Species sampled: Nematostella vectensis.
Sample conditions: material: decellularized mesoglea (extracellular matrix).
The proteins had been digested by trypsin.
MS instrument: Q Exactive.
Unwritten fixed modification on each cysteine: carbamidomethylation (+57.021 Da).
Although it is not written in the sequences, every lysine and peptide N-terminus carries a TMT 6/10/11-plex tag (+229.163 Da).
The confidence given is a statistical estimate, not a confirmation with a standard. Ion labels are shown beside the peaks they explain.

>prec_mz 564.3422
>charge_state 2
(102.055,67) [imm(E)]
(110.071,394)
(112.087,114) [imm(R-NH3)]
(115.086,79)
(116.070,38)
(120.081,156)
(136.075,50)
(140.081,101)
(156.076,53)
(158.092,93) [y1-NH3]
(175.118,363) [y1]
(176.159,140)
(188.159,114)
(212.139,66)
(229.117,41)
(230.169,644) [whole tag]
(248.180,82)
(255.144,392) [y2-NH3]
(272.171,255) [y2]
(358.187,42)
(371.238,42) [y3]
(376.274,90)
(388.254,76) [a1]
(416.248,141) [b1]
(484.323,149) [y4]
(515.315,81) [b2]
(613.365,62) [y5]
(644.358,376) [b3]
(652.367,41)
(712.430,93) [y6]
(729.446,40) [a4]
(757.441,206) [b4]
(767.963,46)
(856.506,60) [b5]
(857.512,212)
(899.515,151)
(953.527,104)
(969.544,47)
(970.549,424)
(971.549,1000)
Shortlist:
1. WVEIVPR: confident, 99%
Calculated mass: 1126.6702 Da
Error: -0.3 ppm
Explained intensity: 48%
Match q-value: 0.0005
Protein's organism: Nematostella vectensis
Order taken from the database: none